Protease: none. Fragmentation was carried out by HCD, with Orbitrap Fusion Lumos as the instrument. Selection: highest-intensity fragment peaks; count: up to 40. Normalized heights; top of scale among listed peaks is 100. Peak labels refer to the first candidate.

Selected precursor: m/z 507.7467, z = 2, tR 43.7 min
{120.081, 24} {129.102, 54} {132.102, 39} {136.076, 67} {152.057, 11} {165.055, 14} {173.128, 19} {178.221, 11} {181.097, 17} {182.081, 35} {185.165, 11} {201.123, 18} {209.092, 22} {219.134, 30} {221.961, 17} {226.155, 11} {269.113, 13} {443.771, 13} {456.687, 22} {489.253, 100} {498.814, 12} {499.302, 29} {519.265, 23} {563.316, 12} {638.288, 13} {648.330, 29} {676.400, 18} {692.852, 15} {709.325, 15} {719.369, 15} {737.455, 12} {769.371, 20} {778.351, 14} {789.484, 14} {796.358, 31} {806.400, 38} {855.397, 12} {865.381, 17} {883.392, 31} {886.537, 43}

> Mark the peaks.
[(132.102, "y(1)+"), (806.400, "y(8)+"), (796.358, "b(8)+"), (883.392, "b(9)+"), (219.134, "y(2)+"), (648.330, "y(6)+"), (209.092, "b(2)+"), (201.123, "y(2)-H2O+"), (865.381, "b(9)-H2O+"), (181.097, "a(2)+"), (719.369, "y(7)+"), (709.325, "b(7)+"), (778.351, "b(8)-H2O+"), (638.288, "b(6)+"), (855.397, "a(9)+")]

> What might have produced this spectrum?
[-17.0265]-QPSADRASSL
Match confidence: 99%
Other contenders: none

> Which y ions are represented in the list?
y1, y2, y6, y7 and y8.

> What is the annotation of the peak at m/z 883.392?
Peak m/z 883.392 -> b(9)+: the first 9 residues (QPSADRASS), charge 1+.

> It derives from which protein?
Pleckstrin homology domain-containing family O member 1 (PLEKHO1, Q53GL0), residues 231 to 240.

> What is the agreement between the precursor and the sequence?
The m/z calculates to 507.7462, so the error is +1.0 ppm.